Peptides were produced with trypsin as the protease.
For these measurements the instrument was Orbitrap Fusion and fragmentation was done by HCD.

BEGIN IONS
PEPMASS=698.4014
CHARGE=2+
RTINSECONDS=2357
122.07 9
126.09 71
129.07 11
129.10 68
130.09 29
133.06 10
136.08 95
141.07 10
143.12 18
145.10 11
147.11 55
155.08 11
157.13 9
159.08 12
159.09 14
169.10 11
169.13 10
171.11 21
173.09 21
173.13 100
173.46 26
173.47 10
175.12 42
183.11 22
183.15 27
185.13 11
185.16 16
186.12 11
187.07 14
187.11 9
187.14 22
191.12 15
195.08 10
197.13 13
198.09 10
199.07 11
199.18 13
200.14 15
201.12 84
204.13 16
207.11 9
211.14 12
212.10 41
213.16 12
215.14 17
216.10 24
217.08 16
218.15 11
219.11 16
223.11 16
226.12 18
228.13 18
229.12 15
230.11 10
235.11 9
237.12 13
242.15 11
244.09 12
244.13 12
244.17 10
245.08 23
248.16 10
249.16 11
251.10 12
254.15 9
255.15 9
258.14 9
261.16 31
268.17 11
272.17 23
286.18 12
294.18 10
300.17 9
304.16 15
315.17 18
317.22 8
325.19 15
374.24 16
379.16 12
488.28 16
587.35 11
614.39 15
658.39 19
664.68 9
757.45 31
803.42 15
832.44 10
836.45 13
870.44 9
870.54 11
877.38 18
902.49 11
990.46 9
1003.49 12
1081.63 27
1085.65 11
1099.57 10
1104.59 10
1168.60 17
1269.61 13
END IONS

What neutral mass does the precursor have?
Mass (neutral) 1394.788 Da, computed as (m/z − 1.00728) × 2.

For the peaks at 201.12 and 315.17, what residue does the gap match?
The peaks are 114.05 apart, matching asparagine (N) with residue mass 114.04.

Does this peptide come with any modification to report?
No.

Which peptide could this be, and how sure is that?
TVNPNIVAVNLNK (prob. 99%)

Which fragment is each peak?
y1-H2O+ = 129.10, y1-NH3+ = 130.09, y1+ = 147.11, a2+ = 173.13, b2-H2O+ = 183.11, b2+ = 201.12, y2-NH3+ = 244.13, y2+ = 261.16, b3+ = 315.17, internal-PNI = 325.19, y3+ = 374.24, y4+ = 488.28, y5+ = 587.35, y6+ = 658.39, y7+ = 757.45, y8+ = 870.54, y10+ = 1081.63